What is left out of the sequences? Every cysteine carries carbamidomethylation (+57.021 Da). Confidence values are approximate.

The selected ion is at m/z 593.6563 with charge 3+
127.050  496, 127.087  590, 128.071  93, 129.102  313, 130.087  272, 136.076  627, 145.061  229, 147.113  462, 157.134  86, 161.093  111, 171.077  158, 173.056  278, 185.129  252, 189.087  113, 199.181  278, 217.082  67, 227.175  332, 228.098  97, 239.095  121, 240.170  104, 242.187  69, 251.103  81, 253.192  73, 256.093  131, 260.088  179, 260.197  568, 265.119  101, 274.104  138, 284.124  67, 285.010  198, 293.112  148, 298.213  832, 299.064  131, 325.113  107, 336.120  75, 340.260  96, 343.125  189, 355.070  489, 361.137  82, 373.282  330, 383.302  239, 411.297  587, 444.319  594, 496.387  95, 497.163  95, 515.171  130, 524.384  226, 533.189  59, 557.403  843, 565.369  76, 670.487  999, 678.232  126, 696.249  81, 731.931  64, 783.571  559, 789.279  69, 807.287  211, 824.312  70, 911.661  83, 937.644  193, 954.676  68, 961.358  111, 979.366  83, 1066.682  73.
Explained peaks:
- 147.113: y1+
- 260.197: y2+
- 373.282: y3+
- 444.319: y4+
- 557.403: y5+
- 670.487: y6+
- 783.571: y7+
- 954.676: y8+
- 173.056: b2+
- 274.104: b3+
- 361.137: b4+
- 533.189: b6+
- 696.249: b7+
- 129.102: y1-H2O+
- 130.087: y1-NH3+
- 242.187: y2-H2O+
- 937.644: y8-NH3+
- 1066.682: y9-NH3+
- 256.093: b3-H2O+
- 343.125: b4-H2O+
- 515.171: b6-H2O+
- 678.232: b7-H2O+
- 807.287: b8-H2O+
- 979.366: b9-NH3+
- 145.061: a2+
- 157.134: LA-CO internal
- 161.093: TS-CO internal
- 171.077: TS-H2O internal
- 185.129: LA internal
- 189.087: TS internal
- 199.181: LL-CO internal
- 217.082: DT internal
- 227.175: LL internal
- 260.088: SGD internal
- 265.119: YE-CO internal
- 293.112: YE internal
- 298.213: LLA internal
- 336.120: GDY internal
- 340.260: LLL internal
- 411.297: LLLA internal
- 136.076: imm. Y
Top candidate: GDTSGDYEK(+43.01)LLLALIK
Certainty: fairly confident
Formula: C79H131N19O27
Monoisotopic mass: 1777.9462 Da
Share of listed intensity explained: 75%
Cleavages seen: 13 of 15
From protein: Annexin (DPMN_098065, A0A9D4R6A9)
Residues: 311-326
Taxon: Dreissena polymorpha
Neutral mass: 1777.947 Da

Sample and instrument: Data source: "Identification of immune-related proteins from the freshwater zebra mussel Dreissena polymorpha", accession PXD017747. Species sampled: Dreissena polymorpha. Enzymatic digestion was performed using trypsin. The data come from Q Exactive HF.